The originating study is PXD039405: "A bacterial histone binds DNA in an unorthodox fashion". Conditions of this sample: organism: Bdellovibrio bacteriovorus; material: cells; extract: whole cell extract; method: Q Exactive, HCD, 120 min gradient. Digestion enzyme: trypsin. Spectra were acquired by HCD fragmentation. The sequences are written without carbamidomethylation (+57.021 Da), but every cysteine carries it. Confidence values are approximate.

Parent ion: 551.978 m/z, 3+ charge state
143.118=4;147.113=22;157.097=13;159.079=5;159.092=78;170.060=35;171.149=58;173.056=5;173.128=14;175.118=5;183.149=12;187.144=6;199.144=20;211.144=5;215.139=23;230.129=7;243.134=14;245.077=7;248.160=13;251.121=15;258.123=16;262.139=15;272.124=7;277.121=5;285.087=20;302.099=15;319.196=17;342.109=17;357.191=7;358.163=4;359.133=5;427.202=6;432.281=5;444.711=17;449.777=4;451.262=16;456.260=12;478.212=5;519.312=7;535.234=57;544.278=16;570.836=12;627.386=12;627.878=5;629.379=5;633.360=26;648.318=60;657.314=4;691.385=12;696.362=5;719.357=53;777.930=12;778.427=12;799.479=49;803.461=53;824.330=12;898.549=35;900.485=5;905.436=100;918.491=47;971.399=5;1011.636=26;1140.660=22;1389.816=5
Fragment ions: 147.113 y1, 157.097 b2, 272.124 b3, 449.777 y8 2+, 570.836 y10 2+, 627.386 y11 2+, 629.379 y5, 777.930 y14 2+, 778.427 y14 2+ isotope, 799.479 y7, 898.549 y8, 1011.636 y9, 1140.660 y10
Candidate: VGDEIEIVGIRPTQK
Estimated confidence: near certain, 98%
Close rivals: none close
Elemental formula: C72H124N20O24; Intensity explained: 19%; Bonds covered: 10 of 14; Taxon: Bdellovibrio bacteriovorus
Likely co-fragmented peptide: VVWAIGSEDK, charge 2, m/z 552.29; its peaks: 199.144 b2, 262.139 y2, 456.260 b4, 478.212 y4, 535.234 y5, 648.318 y6, 719.357 y7, 905.436 y8